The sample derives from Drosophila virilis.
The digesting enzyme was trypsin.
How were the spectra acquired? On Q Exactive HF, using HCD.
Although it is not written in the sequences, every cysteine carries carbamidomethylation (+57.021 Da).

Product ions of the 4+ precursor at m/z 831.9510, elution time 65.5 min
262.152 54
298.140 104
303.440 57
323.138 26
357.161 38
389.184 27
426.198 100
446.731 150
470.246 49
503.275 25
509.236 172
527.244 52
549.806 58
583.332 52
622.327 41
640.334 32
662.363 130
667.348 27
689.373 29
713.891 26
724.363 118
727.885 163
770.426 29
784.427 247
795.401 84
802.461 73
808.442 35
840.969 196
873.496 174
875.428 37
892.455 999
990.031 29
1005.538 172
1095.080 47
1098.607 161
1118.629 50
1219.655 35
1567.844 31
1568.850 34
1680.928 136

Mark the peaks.
y2 +SR = 262.152; y5 +YIE = 667.348; y6 +G = 724.363; y7 +A = 795.401; y8 +P = 892.455; y8(2+) = 446.731; y9 +L = 1005.538; y9(2+) = 503.275; y10 +L = 1118.629; b6 = 689.373; b7 +I = 802.461; b8 +A = 873.496; b10 +PQ = 1098.607; b10(2+) = 549.806; b12(2+) +PQ = 662.363; b13(2+) +M = 727.885; b14 +L = 1567.844; b14(2+) = 784.427; b15 +I = 1680.928; b15(2+) = 840.969; y8-NH3 = 875.428; b20-H2O(2+) = 1095.080; internal-PAE = 298.140; internal-PQM = 357.161; internal-PAGY = 389.184; internal-PAEQ = 426.198; internal-PQML = 470.246; internal-PAEQT = 527.244; internal-PQMLI = 583.332; internal-PAEQTL = 640.334; b14 isotope = 1568.850

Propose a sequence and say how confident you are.
ILTHSHIAPQPQMLIPAEQTLLPAGYIESR [very high, 99%]

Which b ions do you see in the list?
b6, b7, b8, b10, b12, b13, b14 and b15.